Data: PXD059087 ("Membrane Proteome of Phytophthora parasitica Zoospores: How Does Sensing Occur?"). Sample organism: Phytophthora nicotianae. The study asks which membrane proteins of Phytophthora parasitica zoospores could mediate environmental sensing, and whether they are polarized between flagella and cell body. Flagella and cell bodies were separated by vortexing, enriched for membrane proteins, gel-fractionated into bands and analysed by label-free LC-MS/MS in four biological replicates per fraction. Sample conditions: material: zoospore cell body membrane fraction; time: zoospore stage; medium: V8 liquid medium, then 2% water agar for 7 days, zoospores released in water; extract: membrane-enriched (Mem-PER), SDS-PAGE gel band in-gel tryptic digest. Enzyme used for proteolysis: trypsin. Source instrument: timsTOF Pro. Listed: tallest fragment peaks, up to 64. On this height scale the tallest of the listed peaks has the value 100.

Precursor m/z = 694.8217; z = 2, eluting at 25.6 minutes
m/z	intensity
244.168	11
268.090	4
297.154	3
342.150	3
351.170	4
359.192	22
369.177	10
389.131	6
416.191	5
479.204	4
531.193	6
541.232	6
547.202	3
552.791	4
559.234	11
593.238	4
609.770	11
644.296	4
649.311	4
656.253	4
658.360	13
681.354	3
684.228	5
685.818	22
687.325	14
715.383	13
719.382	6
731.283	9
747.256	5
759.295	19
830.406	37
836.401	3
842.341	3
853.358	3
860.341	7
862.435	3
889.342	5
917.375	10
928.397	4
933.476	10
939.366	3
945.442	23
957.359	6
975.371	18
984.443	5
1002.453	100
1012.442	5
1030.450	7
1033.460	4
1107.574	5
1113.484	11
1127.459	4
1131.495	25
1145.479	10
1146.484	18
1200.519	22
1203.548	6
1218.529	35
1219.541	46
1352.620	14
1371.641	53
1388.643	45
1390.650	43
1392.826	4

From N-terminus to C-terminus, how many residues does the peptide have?
A total of 13 residues.

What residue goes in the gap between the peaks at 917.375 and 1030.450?
The residue mass of leucine or isoleucine (L/I) is 113.084, which matches the gap of 113.075.

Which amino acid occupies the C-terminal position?
The residue is lysine (K).

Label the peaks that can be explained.
  244.17 y2
  359.19 y3
  369.18 b4-H2O
  389.13 int. SEGD
  541.23 b6-H2O
  559.23 b6
  609.77 y11^2
  656.25 b7-H2O
  658.36 y5
  685.82 precursor-H2O^2
  715.38 y6
  731.28 b8
  830.41 y7
  917.38 b9
  928.40 y8-NH3
  945.44 y8
  984.44 y9-H2O
  1002.45 y9
  1012.44 b10-H2O
  1030.45 b10
  1113.48 y10-H2O
  1127.46 b11-H2O
  1131.50 y10
  1145.48 b11
  1200.52 y11-H2O
  1218.53 y11
  1219.54 y11 iso1
  1388.64 precursor

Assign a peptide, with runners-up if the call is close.
GLSEGDN[+0.9840]GWIDPK
P(correct): 99%

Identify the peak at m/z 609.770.
That peak, m/z 609.770, is y11^2: the last 11 residues (SEGDNGWIDPK), charge 2+.